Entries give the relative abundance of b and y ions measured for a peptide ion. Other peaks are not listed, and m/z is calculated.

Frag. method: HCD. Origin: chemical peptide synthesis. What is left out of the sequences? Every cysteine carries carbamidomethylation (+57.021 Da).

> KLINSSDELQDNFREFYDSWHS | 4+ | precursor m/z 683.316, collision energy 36
106.05 (int. 0.11) = y1
242.19 (int. 0.09) = b2
243.11 (int. 1.00) = y2
258.61 (int. 0.02) = y4 2+
322.19 (int. 0.02) = b6 2+
355.27 (int. 0.26) = b3
379.71 (int. 0.01) = b7 2+
397.66 (int. 0.02) = y6 2+
429.19 (int. 0.09) = y3
444.23 (int. 0.05) = b8 2+
469.31 (int. 0.07) = b4
516.22 (int. 0.17) = y4
556.35 (int. 0.09) = b5
613.76 (int. 0.04) = y9 2+
631.25 (int. 0.12) = y5
643.38 (int. 0.06) = b6
687.30 (int. 0.06) = y10 2+
744.32 (int. 0.13) = y11 2+
758.40 (int. 0.33) = b7
794.31 (int. 0.09) = y6
801.83 (int. 0.29) = y12 2+
865.86 (int. 0.25) = y13 2+
887.45 (int. 0.61) = b8
895.44 (int. 0.02) = b15 2+
922.41 (int. 0.07) = y14 2+
941.38 (int. 0.02) = y7
968.97 (int. 0.04) = b16 2+
1000.53 (int. 0.09) = b9
1044.44 (int. 0.02) = y16 2+
1070.42 (int. 0.02) = y8

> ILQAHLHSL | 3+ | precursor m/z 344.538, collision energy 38
110.07 (int. 1.00) = H immonium
132.10 (int. 0.19) = y1
219.13 (int. 0.19) = y2
227.18 (int. 0.01) = b2
303.67 (int. 0.04) = y5 2+
339.19 (int. 0.08) = y6 2+
355.23 (int. 0.01) = b3
356.19 (int. 0.44) = y3
469.28 (int. 0.06) = y4
563.33 (int. 0.03) = b5
606.34 (int. 0.05) = y5
677.37 (int. 0.03) = y6

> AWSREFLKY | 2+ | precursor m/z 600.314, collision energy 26
182.08 (int. 0.07) = y1
258.12 (int. 0.07) = b2
310.18 (int. 0.20) = y2
389.19 (int. 0.01) = b6 2+
423.26 (int. 0.02) = y3
445.73 (int. 0.02) = b7 2+
471.76 (int. 0.01) = y7 2+
501.26 (int. 0.02) = b4
509.78 (int. 0.10) = b8 2+
564.80 (int. 0.02) = y8 2+
570.33 (int. 0.01) = y4
630.30 (int. 0.03) = b5
777.37 (int. 0.17) = b6
890.45 (int. 1.00) = b7
942.50 (int. 0.09) = y7
1018.55 (int. 0.08) = b8

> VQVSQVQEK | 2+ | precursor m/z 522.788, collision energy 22
147.11 (int. 0.03) = y1
228.13 (int. 0.83) = b2
276.16 (int. 0.07) = y2
327.20 (int. 0.20) = b3
359.69 (int. 0.01) = y6 2+
404.21 (int. 0.07) = y3
409.22 (int. 0.02) = y7 2+
414.23 (int. 0.03) = b4
473.25 (int. 0.15) = y8 2+
503.28 (int. 0.05) = y4
542.29 (int. 0.03) = b5
631.34 (int. 0.04) = y5
641.36 (int. 0.04) = b6
718.37 (int. 0.43) = y6
769.42 (int. 0.03) = b7
817.44 (int. 1.00) = y7
898.46 (int. 0.02) = b8
945.50 (int. 0.03) = y8

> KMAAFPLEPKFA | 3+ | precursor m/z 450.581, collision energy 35
231.64 (int. 0.07) = y4 2+
237.12 (int. 0.10) = y2
260.14 (int. 0.02) = b2
275.15 (int. 0.01) = b5 2+
323.67 (int. 0.04) = b6 2+
331.18 (int. 0.04) = b3
365.22 (int. 0.16) = y3
401.23 (int. 0.12) = y7 2+
402.22 (int. 0.24) = b4
462.27 (int. 0.55) = y4
549.29 (int. 1.00) = b5
591.31 (int. 0.08) = y5
646.34 (int. 0.05) = b6
704.40 (int. 0.05) = y6
759.42 (int. 0.09) = b7
801.45 (int. 0.04) = y7
888.46 (int. 0.01) = b8

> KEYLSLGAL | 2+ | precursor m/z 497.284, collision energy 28
132.10 (int. 1.00) = y1
203.14 (int. 0.29) = y2
258.14 (int. 0.09) = b2
260.16 (int. 0.15) = y3
367.71 (int. 0.04) = b6 2+
373.24 (int. 0.06) = y4
396.22 (int. 0.24) = b7 2+
421.21 (int. 0.05) = b3
460.28 (int. 0.05) = y5
534.29 (int. 0.17) = b4
573.36 (int. 0.02) = y6
621.32 (int. 0.20) = b5
734.41 (int. 0.23) = b6
791.43 (int. 0.79) = b7
862.47 (int. 0.96) = b8

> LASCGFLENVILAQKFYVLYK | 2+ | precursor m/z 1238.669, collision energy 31
147.11 (int. 0.29) = y1
185.13 (int. 0.16) = b2
272.16 (int. 0.13) = b3
310.18 (int. 0.86) = y2
423.26 (int. 1.00) = y3
489.21 (int. 0.13) = b5
522.33 (int. 0.53) = y4
636.28 (int. 0.52) = b6
685.39 (int. 0.42) = y5
749.37 (int. 0.34) = b7
832.46 (int. 0.50) = y6
864.49 (int. 0.15) = y14 2+
878.41 (int. 0.28) = b8
921.03 (int. 0.10) = y15 2+
960.56 (int. 0.41) = y7
978.01 (int. 0.04) = b17 2+
992.45 (int. 0.27) = b9
994.57 (int. 0.05) = y16 2+
1023.08 (int. 0.13) = y17 2+
1027.54 (int. 0.05) = b18 2+
1088.61 (int. 0.45) = y8
1091.52 (int. 0.70) = b10
1103.09 (int. 0.21) = y18 2+
1146.61 (int. 0.44) = y19 2+
1159.65 (int. 0.88) = y9
1182.13 (int. 0.06) = y20 2+
1204.60 (int. 0.31) = b11
1272.74 (int. 0.99) = y10
1317.69 (int. 0.15) = b12
1385.82 (int. 0.99) = y11
1484.89 (int. 0.26) = y12
1598.93 (int. 0.36) = y13
1727.97 (int. 0.22) = y14

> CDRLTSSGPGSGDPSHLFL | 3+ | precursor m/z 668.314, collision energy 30
132.10 (int. 0.16) = y1
279.17 (int. 0.15) = y2
323.65 (int. 0.02) = b5 2+
357.20 (int. 0.05) = y6 2+
367.17 (int. 0.02) = b6 2+
432.17 (int. 0.06) = b3
439.20 (int. 0.06) = b8 2+
487.72 (int. 0.04) = b9 2+
516.23 (int. 0.07) = b10 2+
529.31 (int. 0.06) = y4
545.25 (int. 0.05) = b4
559.75 (int. 0.02) = b11 2+
563.78 (int. 0.18) = y11 2+
588.26 (int. 0.02) = b12 2+
592.29 (int. 0.06) = y12 2+
616.35 (int. 0.02) = y5
635.81 (int. 0.02) = y13 2+
646.30 (int. 0.16) = b5
679.32 (int. 0.03) = y14 2+
713.40 (int. 0.42) = y6
733.33 (int. 0.13) = b6
806.34 (int. 0.07) = b16 2+
820.36 (int. 0.29) = b7
828.43 (int. 0.05) = y7
862.89 (int. 0.08) = b17 2+
877.38 (int. 1.00) = b8
885.45 (int. 0.16) = y8
936.42 (int. 0.03) = b18 2+
972.48 (int. 0.09) = y9
1029.50 (int. 0.14) = y10
1031.46 (int. 0.09) = b10
1126.55 (int. 0.07) = y11
1290.54 (int. 0.06) = b13

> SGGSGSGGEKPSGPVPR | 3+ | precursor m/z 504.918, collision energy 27
145.06 (int. 0.34) = b2
175.12 (int. 0.04) = y1
202.08 (int. 0.22) = b3
289.11 (int. 0.14) = b4
346.14 (int. 0.05) = b5
355.20 (int. 0.17) = y7 2+
419.25 (int. 0.05) = y8 2+
512.28 (int. 0.09) = y10 2+
540.79 (int. 0.68) = y11 2+
584.31 (int. 0.57) = y12 2+
612.35 (int. 0.05) = y6
612.82 (int. 1.00) = y13 2+
656.34 (int. 0.51) = y14 2+
684.85 (int. 0.82) = y15 2+
709.40 (int. 0.33) = y7
713.36 (int. 0.30) = y16 2+

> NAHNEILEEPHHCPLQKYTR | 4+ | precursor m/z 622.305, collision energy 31
175.12 (int. 0.12) = y1
186.09 (int. 0.08) = b2
276.17 (int. 0.10) = y2
283.62 (int. 0.05) = b5 2+
284.17 (int. 0.06) = y4 2+
323.15 (int. 0.28) = b3
348.20 (int. 0.06) = y5 2+
439.23 (int. 0.31) = y3
447.23 (int. 0.19) = y10 3+
453.26 (int. 0.11) = y7 2+
479.58 (int. 1.00) = y11 3+
522.59 (int. 0.11) = y12 3+
525.75 (int. 0.06) = b9 2+
533.28 (int. 0.22) = y8 2+
565.61 (int. 0.09) = y13 3+
566.23 (int. 0.39) = b5
567.32 (int. 0.39) = y4
597.95 (int. 0.09) = b15 3+
601.81 (int. 0.54) = y9 2+
603.30 (int. 0.16) = y14 3+
641.00 (int. 0.11) = y15 3+
670.34 (int. 0.24) = y10 2+
679.32 (int. 0.44) = b6
695.38 (int. 0.39) = y5
718.86 (int. 0.67) = y11 2+
722.02 (int. 0.23) = y17 3+
767.71 (int. 0.22) = y18 3+
791.35 (int. 0.18) = b13 2+
792.40 (int. 0.18) = b7
847.91 (int. 0.42) = y13 2+
904.45 (int. 0.43) = y14 2+
921.44 (int. 0.19) = b8
960.99 (int. 0.24) = y15 2+
1050.49 (int. 0.17) = b9
1065.55 (int. 0.11) = y8